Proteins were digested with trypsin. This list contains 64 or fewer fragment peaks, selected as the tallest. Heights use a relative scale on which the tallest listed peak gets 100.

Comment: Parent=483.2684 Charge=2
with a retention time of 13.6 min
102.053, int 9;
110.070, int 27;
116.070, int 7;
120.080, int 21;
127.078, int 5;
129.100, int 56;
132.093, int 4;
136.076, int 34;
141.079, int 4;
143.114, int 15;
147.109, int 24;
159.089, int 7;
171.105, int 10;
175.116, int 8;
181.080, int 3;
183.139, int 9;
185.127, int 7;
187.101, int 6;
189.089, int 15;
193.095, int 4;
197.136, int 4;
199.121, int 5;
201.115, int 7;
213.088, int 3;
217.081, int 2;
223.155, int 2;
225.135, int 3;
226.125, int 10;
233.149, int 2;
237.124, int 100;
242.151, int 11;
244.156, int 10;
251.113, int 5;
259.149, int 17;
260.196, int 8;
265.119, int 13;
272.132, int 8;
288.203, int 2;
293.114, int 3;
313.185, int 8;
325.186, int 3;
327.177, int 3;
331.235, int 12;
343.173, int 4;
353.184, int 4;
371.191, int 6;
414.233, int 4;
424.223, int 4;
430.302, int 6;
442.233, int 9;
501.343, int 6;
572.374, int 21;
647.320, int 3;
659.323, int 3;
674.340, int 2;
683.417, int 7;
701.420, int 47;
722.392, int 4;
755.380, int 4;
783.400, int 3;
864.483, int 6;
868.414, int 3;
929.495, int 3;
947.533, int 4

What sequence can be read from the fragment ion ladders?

The neutral mass of the precursor (m/z 483.2684, 2+) is 964.522 Da.

y ladder, starting at 19.018 for water plus a proton, read from the C-terminus:
y2 260.196: +241.178 = tentatively K + L/I, order unknown
y3 331.235: +71.039 = A
y4 430.302: +99.067 = V
y5 501.343: +71.041 = A
y6 572.374: +71.031 = A
y7 701.420: +129.046 = E
y8 864.483: +163.063 = Y
From the last y ion to the intact peptide (MH+): 101.05 = T

These steps get as far as TYEAAVA[241.178], leaving the gaps open.

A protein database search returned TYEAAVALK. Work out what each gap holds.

241.178 Da is LK, whose residues add up to 241.179.
The whole peptide comes to 964.523 Da, against 964.522 measured.

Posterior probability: 99%
Peaks accounted for: 136.076 is immonium Y, 237.124 is a2, 242.151 is int. AAV, 260.196 is y2, 265.119 is b2, 313.185 is int. AAVA, 331.235 is y3, 371.191 is int. EAAV, 430.302 is y4, 501.343 is y5, 572.374 is y6, 683.417 is y7-H2O, 701.420 is y7, 864.483 is y8